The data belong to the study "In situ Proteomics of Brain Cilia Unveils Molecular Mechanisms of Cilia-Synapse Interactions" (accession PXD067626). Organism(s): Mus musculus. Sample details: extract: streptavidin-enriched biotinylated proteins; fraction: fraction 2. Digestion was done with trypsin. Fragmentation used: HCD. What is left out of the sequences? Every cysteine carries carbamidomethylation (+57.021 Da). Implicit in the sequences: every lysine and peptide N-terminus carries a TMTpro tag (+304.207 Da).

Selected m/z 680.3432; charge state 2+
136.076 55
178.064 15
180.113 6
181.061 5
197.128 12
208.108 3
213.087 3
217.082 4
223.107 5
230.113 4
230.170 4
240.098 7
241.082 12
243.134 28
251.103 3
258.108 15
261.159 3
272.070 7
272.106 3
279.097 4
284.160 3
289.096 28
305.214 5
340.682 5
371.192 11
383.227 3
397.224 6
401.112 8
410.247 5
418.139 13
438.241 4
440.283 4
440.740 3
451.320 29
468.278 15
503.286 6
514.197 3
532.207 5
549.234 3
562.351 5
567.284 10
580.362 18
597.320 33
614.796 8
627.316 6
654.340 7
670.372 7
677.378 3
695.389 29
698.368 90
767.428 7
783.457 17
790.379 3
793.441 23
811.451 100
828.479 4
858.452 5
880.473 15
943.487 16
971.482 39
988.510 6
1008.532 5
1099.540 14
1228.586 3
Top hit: YETLCQEL
Probability: 99%
Chemical formula: C53[13C]7H95N11[15N]2O20S
Theoretical neutral mass: 1358.6713 Da
Share of listed intensity explained: 64%
Bond coverage: 7 of 7
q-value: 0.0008
Source protein: AMP deaminase 2 (Ampd2, Q9DBT5)
Protein positions: 790-797
Protein's organism: Mus musculus
Termini: one end was not made by the enzyme
Residues whose order the peaks leave open: none
Fragment ions: imm. Y 136.076; internal QE-CO 230.113; internal QE-H2O 240.098; y2-H2O 243.134; internal QE 258.108; internal CQ 289.096; tag ion 305.214; y3-H2O 371.192; internal CQE 418.139; a1 440.283; b1 468.278; y4-NH3 532.207; y4 549.234; b2 597.320; a3 670.372; b3 698.368; a4 783.457; b4-H2O 793.441; b4 811.451; a5 943.487; b5 971.482; b6 1099.540; b7 1228.586